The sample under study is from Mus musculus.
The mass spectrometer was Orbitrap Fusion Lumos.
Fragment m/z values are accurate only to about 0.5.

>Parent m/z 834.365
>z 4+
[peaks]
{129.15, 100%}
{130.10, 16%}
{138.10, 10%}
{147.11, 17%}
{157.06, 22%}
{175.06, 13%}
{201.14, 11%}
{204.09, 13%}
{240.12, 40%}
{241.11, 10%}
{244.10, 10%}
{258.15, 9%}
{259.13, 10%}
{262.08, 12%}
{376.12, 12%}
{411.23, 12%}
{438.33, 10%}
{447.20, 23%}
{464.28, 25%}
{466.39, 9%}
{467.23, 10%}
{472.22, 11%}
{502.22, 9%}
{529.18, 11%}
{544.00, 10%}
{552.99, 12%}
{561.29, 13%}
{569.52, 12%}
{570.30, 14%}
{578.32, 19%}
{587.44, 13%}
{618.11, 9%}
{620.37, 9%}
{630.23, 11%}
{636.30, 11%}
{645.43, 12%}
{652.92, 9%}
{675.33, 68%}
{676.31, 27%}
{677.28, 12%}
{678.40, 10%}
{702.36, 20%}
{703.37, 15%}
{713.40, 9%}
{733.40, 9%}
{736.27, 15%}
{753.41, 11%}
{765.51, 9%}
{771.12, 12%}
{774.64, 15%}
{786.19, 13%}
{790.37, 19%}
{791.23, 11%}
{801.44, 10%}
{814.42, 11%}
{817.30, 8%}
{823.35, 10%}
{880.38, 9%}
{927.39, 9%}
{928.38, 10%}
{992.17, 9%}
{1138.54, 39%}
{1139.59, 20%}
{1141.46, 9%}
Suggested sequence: GVEKPS[Phospho]SHQGDSLSSSMLSTTPNHDPMAGGDK [45%] / GVEKPSS[Phospho]HQGDSLSSSMLSTTPNHDPMAGGDK [35%] / GVEKPSSHQGDS[Phospho]LSSSMLSTTPNHDPMAGGDK [5%]
Taxon: Mus musculus
Observed mass: 3333.431 Da
Labelled peaks for the leading candidate: 129.15 = a2 or y1-H2O | 675.33 = y7 | 1138.54 = y11 | 676.31 = y7 13C | 464.28 = y9^2 | 447.20 = y5 | 157.06 = b2 | 1139.59 = y11 13C | 790.37 = y8 | 578.32 = y6 | 147.11 = y1 | 561.29 = y6-NH3 | 552.99 = b11-H3PO4^2 | 376.12 = y4 | 645.43 = b12^2 | 262.08 = y2 | 791.23 = y8 13C | 244.10 = y2-H2O | 823.35 = b16-H2O^2 | 927.39 = y9 | 258.15 = a3 | 620.37 = y12^2 | 652.92 = b13-H3PO4^2